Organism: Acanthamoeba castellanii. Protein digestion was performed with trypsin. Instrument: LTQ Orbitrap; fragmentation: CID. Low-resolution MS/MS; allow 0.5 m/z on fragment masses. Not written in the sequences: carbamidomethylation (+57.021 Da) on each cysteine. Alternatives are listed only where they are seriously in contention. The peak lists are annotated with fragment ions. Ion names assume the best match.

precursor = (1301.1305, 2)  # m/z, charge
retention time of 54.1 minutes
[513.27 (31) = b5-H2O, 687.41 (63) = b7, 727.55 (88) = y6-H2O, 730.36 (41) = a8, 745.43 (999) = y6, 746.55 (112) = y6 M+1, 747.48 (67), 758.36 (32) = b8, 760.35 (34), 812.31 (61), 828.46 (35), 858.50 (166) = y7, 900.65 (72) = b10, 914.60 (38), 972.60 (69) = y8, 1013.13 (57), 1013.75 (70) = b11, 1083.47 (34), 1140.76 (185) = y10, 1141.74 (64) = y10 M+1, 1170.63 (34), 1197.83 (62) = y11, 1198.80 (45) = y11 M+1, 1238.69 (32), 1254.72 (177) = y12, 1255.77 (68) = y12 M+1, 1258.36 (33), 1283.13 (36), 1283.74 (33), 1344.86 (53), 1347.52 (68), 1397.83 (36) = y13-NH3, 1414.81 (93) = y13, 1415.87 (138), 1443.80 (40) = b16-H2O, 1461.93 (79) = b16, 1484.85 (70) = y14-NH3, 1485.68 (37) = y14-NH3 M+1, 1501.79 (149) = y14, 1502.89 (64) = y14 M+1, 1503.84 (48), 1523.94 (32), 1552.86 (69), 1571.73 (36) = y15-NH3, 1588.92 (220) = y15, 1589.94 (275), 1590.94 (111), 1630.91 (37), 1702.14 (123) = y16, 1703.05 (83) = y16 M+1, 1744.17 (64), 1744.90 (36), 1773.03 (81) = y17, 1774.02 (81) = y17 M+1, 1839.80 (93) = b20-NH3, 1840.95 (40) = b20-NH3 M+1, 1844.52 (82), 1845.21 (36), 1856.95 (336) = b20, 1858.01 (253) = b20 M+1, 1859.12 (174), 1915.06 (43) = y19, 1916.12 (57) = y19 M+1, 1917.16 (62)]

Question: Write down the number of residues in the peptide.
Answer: It contains 26 residues.

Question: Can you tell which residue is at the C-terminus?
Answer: R, that is, arginine.

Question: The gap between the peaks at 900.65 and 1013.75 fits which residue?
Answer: Observed difference: 113.10. Matching residue: leucine or isoleucine (L/I). Residue mass: 113.08.

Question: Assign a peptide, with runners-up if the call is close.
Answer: AECAVGVAAAISSCGGPANIPCIISR [99%]